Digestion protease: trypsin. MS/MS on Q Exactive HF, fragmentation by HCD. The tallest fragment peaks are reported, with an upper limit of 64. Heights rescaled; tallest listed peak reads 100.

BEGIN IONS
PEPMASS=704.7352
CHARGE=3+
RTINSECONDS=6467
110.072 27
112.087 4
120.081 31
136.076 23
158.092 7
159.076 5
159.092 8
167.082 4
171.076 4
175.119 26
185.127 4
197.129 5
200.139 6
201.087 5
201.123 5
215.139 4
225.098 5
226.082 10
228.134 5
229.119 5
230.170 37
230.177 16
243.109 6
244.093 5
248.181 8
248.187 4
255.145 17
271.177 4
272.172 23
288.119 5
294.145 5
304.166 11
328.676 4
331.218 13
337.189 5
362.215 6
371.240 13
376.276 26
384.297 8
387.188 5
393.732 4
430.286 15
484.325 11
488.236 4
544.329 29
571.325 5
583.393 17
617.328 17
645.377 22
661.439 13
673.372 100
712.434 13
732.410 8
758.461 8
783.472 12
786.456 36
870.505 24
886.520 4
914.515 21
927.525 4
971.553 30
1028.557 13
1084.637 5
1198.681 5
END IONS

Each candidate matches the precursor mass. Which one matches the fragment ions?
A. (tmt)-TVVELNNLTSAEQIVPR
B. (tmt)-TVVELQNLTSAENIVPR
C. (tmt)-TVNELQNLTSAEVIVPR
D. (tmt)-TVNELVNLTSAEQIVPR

C

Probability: 0.99
Ion assignments: b4+ = 673.372, intact tag = 230.170, b5+ = 786.456, y9+ = 971.553, b3+ = 544.329, y1+ = 175.119, y8+ = 870.505, y2+ = 272.172, a4+ = 645.377, b6+ = 914.515, y2-NH3+ = 255.145, y5+ = 583.393, b2+ = 430.286, y6+ = 712.434, b7+ = 1028.557, y3+ = 371.240, b1+ = 331.218, y7+ = 783.472, y4+ = 484.325, internal NE-H2O = 226.082, a5+ = 758.461, y1-NH3+ = 158.092, internal QN = 243.109, internal NL-CO = 200.139, y11+ = 1198.681, internal SAE = 288.119, internal SAEV = 387.188, y10+ = 1084.637, internal AE = 201.087, internal EV = 229.119, internal NL = 228.134, internal SA = 159.076, internal VP = 197.129, internal EV-CO = 201.123, internal NE = 244.093, a6+ = 886.520, internal LT = 215.139, imm(R-NH3) = 112.087